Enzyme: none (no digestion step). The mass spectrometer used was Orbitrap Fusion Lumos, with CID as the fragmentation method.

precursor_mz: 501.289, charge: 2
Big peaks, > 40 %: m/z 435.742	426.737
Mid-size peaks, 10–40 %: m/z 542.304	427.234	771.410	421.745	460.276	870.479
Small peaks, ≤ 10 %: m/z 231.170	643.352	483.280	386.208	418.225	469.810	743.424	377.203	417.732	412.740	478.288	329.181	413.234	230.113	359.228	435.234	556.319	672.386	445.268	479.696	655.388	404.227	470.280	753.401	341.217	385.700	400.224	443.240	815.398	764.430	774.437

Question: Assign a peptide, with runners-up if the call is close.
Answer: ARNTVTQVL - secure, 99%

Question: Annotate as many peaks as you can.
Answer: 231.170 (y2), 359.228 (y3), 460.276 (y4), 774.437 (y7), 443.240 (b4), 542.304 (b5), 643.352 (b6), 771.410 (b7), 386.208 (b7^2+), 870.479 (b8), 435.742 (b8^2+), 341.217 (y3-H2O), 753.401 (b7-H2O), 377.203 (b7-H2O^2+), 426.737 (b8-H2O^2+), 427.234 (b8-NH3^2+), 230.113 (internal-TQ), 329.181 (internal-VTQ)

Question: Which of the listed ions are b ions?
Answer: b4, b5, b6, b7 and b8.